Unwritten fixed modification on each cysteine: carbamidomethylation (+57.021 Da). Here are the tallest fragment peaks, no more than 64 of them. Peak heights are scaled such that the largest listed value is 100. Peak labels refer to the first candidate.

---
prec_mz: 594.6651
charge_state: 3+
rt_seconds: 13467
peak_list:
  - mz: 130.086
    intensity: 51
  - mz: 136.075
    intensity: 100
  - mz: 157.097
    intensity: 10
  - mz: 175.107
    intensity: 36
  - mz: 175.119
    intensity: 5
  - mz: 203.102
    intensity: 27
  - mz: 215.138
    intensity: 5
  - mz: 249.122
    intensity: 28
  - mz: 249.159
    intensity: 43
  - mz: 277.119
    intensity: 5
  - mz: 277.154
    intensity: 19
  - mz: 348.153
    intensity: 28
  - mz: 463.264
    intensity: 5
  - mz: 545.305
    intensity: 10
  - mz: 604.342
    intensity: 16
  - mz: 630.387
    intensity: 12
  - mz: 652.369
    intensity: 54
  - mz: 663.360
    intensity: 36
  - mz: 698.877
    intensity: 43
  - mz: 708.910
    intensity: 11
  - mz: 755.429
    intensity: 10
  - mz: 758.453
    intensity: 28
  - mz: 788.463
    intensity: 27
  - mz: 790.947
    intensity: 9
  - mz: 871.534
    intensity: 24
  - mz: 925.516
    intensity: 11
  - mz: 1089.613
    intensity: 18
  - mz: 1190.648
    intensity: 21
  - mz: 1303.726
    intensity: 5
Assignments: 136.075 = immonium Y | 175.107 = a2 | 175.119 = y1 | 203.102 = b2 | 215.138 = internal LT | 249.159 = internal YI-CO | 277.154 = internal YI | 348.153 = b3-H2O | 545.305 = y9^2 | 630.387 = y5 | 652.369 = y11^2 | 708.910 = y12^2 | 758.453 = y6 | 871.534 = y7 | 1089.613 = y9 | 1190.648 = y10 | 1303.726 = y11
Matches: {"TTYILTSMLQDVIKR": "firm"}
Mods: none
Molecular formula: C79H136N20O24S
Calculated monoisotopic mass: 1780.9757 Da
Intensity explained: 64%
Cleavages seen: 9 of 14
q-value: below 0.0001
Order not shown by the fragments: S7-M8, D11-K14

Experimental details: Sample organism: Pseudomonas putida KT2440. Experimental condition: strain: PaW85 (KT2440 isogenic); material: whole cells; genotype: rluA deletion; medium: M9 glucose + casamino acids; time: mid-log phase. Cleaved with trypsin. The instrument was LTQ Orbitrap XL.